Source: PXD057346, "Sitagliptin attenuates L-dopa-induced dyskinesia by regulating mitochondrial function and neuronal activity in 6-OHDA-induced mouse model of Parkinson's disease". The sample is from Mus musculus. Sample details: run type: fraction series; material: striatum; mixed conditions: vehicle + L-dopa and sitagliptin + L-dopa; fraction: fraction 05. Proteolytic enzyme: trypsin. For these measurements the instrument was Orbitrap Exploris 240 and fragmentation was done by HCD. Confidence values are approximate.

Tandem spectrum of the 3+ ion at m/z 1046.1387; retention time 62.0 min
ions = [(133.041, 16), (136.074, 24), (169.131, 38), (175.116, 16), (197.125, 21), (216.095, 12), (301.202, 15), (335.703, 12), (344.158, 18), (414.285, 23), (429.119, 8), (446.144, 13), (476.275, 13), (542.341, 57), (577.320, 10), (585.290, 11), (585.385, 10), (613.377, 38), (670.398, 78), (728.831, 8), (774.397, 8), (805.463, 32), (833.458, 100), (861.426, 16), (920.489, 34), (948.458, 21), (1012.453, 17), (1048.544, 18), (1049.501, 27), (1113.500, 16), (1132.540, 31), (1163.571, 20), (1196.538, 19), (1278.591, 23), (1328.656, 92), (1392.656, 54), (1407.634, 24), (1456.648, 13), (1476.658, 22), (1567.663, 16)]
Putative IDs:
- (+229.16)-AIQAGYSQDDEC(+57.02)IPVM(+15.99)TSSNM(+15.99)TSTIR | firm
Mass error: -13.3 ppm
Matched intensity: 83%
Source protein: Disks large-associated protein 2 (Dlgap2, Q8BJ42)
Residues: 578-603
Protein's organism: Mus musculus
Residues the ladder does not order: P14-M16, S18-M21, S23-I25
Peak assignments: 133.04: Imm-C(cam), 136.07: Imm-Y, 169.13: PV-CO internal, 175.12: y1+, 197.13: PV internal, 216.10: SQ internal, 301.20: b1+, 344.16: PVM(+15.99) internal, 414.29: b2+, 446.14: SQDD internal, 476.28: y4+, 542.34: b3+, 577.32: y5+, 585.39: a4+, 613.38: b4+, 670.40: b5+, 728.83: y13++, 774.40: y7-CH4SO+, 805.46: a6+, 833.46: b6+, 861.43: y8-CH4SO+, 920.49: b7+, 948.46: y9-CH4SO+, 1012.45: y9+, 1048.54: b8+, 1049.50: y10-CH4SO+, 1113.50: y10+, 1163.57: b9+, 1196.54: y11-CH4SO+, 1278.59: b10+, 1392.66: y13-CH4SO+, 1407.63: b11+, 1456.65: y13+, 1567.66: b12+